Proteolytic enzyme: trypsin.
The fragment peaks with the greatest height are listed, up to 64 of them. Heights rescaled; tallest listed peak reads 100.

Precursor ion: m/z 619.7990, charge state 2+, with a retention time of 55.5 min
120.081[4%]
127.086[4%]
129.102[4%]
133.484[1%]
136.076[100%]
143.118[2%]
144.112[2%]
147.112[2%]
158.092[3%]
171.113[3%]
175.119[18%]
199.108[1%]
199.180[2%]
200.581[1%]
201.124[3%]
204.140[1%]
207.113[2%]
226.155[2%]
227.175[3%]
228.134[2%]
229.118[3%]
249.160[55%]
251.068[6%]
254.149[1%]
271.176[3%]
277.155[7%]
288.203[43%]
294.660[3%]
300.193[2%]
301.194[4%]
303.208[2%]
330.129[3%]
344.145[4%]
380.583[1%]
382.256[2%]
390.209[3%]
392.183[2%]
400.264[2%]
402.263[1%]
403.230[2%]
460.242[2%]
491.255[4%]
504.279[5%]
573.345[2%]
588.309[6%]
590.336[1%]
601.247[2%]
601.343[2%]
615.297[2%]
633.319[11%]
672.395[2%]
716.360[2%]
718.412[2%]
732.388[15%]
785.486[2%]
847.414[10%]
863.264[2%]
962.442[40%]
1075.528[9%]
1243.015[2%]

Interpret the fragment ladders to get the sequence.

From precursor m/z 619.7990 and charge 2+, the neutral mass comes to 1237.583 Da.

The y ions, taken from the C-terminus, build up from water plus a proton (19.018):
y1 175.119: +156.101 = R
y2 288.203: +113.084 = L/I
y3 403.230: +115.027 = D
y4 504.279: +101.049 = T
y5 633.319: +129.040 = E
y6 732.388: +99.069 = V
y7 847.414: +115.026 = D
y8 962.442: +115.028 = D
y9 1075.528: +113.086 = L/I
Delta mass, final y ion to intact peptide (MH+): 163.06 = Y

b ladder, starting at 1.007 for a proton, read from the N-terminus:
b2 277.155: +276.148 = a gap (could be L/I + Y, in either order)
b3 392.183: +115.028 = D

The assignment is YLDDVETDLR, and calculation gives its mass as 1237.583 Da. Caveat: nothing in these steps tells L from I.

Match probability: 99%
Annotation: 136.076 imm Y; 249.160 a2; 288.203 y2; 962.442 y8; 175.119 y1; 732.388 y6; 633.319 y5; 847.414 y7; 1075.528 y9; 277.155 b2; 504.279 y4; 344.145 LDD internal; 229.118 LD internal; 201.124 LD-CO internal; 271.176 y2-NH3; 330.129 DDV internal; 158.092 y1-NH3; 403.230 y3; 392.183 b3